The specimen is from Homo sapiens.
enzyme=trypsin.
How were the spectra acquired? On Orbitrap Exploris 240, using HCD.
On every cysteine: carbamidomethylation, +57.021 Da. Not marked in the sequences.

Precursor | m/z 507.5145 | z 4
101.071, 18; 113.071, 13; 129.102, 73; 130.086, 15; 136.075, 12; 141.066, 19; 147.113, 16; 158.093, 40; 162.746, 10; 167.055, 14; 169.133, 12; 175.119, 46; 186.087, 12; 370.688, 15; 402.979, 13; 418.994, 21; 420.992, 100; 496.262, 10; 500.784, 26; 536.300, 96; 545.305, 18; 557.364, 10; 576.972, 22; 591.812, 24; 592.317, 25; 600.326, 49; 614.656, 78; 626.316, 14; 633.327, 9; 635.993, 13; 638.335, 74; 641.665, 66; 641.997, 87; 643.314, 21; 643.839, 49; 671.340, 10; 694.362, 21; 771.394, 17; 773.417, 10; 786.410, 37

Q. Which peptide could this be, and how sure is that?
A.
1. NANRPSTSQAARVEIQER [near certain, 99%]

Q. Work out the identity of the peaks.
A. y_1 at 175.119, y_4 at 545.305, y_6 at 773.417, y_8^2 at 500.784, y_9^2 at 536.300, y_10^2 at 600.326, y_11^2 at 643.839, y_12^2 at 694.362, y_14^2 at 786.410, y_16^3 at 614.656, y_17^3 at 638.335, b_2 at 186.087, y_10-NH3^2 at 591.812, a_2 at 158.093, Imm-Q at 101.071, y_10-NH3^2 iso1 at 592.317

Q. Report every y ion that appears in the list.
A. y1, y4, y6, y8, y9, y10, y11, y12, y14, y16 and y17.